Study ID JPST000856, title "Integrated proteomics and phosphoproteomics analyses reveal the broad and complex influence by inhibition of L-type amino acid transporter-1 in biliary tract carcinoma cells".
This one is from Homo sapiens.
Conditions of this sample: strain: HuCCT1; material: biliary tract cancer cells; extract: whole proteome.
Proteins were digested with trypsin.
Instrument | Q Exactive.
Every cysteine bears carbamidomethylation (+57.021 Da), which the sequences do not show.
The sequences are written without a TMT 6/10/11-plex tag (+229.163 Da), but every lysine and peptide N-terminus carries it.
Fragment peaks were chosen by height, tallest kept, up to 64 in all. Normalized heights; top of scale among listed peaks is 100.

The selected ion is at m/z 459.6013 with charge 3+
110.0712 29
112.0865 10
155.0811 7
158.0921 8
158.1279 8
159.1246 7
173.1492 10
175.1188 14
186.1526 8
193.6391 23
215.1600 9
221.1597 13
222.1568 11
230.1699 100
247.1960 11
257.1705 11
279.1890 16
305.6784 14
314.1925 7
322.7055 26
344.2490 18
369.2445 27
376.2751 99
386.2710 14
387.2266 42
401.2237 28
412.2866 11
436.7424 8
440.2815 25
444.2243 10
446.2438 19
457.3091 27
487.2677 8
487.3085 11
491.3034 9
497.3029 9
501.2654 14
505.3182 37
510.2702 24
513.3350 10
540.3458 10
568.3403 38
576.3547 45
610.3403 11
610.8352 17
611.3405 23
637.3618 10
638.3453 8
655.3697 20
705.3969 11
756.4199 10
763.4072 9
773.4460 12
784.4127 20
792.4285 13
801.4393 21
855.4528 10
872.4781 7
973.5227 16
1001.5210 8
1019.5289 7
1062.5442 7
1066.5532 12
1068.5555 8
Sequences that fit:
* RAQSEAEK | 0.99
Mods: only the fixed ones
Matched intensity: 54%
Bond coverage: 7 of 7
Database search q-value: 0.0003
Protein match: Moesin (MSN, P26038)
Protein positions: 381-388
Order not fixed by the main ion series: none
Annotation:
mz,ion
112.0865,imm R-NH3
193.6391,b1²⁺
230.1699,whole tag
376.2751,y1
386.2710,b1
401.2237,b5²⁺
436.7424,b6²⁺
440.2815,b2-NH3
457.3091,b2
487.3085,y2-H2O
501.2654,b7²⁺
505.3182,y2
568.3403,b3-NH3
576.3547,y3
655.3697,b4-NH3
705.3969,y4
773.4460,a5
784.4127,b5-NH3
792.4285,y5
801.4393,b5
855.4528,b6-NH3
872.4781,b6
973.5227,y7-H2O
1001.5210,b7